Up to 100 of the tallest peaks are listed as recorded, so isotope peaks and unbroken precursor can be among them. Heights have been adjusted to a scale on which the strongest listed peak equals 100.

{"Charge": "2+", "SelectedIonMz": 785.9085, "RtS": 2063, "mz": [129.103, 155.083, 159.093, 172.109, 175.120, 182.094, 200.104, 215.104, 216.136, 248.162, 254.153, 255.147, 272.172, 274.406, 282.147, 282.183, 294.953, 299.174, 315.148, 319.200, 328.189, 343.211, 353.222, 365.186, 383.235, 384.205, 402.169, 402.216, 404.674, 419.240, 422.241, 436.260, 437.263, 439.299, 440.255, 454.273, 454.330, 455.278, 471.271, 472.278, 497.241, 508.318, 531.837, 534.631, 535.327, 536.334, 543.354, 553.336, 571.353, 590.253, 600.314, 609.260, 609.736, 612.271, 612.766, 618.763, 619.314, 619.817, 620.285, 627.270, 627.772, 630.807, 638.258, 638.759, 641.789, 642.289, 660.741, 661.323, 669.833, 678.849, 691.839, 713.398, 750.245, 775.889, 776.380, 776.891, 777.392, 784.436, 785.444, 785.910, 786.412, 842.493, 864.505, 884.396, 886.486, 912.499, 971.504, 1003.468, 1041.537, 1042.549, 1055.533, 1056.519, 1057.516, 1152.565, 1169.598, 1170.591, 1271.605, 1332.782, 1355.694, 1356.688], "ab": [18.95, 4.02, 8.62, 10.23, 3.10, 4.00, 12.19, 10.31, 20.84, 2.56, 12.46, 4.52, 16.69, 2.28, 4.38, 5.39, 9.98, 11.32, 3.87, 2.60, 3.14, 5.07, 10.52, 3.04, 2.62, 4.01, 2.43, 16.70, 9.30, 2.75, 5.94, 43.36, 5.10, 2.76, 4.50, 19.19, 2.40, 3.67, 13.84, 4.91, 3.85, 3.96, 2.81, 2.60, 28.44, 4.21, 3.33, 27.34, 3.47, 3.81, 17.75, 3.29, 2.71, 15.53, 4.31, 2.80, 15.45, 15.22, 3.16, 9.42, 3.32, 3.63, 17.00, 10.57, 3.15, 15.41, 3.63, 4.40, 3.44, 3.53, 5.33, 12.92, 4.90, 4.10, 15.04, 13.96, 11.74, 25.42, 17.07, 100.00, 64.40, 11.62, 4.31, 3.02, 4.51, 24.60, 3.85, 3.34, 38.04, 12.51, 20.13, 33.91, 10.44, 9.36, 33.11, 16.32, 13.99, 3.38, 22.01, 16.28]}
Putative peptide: SKWQEQALEQAPR
Match probability: 99%
Monoisotopic mass: 1569.7900 Da
Explained intensity: 40%
Measured neutral mass: 1569.802 Da
Order taken from the database: S1-K2, Q6-A7
Peak annotations:
159.093  W immonium
175.120  y1+
216.136  b2+
255.147  y2-NH3+
272.172  y2+
343.211  y3+
384.205  b3-H2O+
402.216  b3+
471.271  y4+
472.278  y4+ M+1
600.314  y5+
642.289  b5-NH3+
669.833  y11-NH3++
713.398  y6+
785.910  parent++
786.412  parent++ M+1
912.499  y8+
971.504  b8+
1041.537  y9+
1042.549  y9+ M+1
1152.565  y10-NH3+
1169.598  y10+
1170.591  y10+ M+1

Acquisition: Biological source: Homo sapiens. Frag. method: HCD.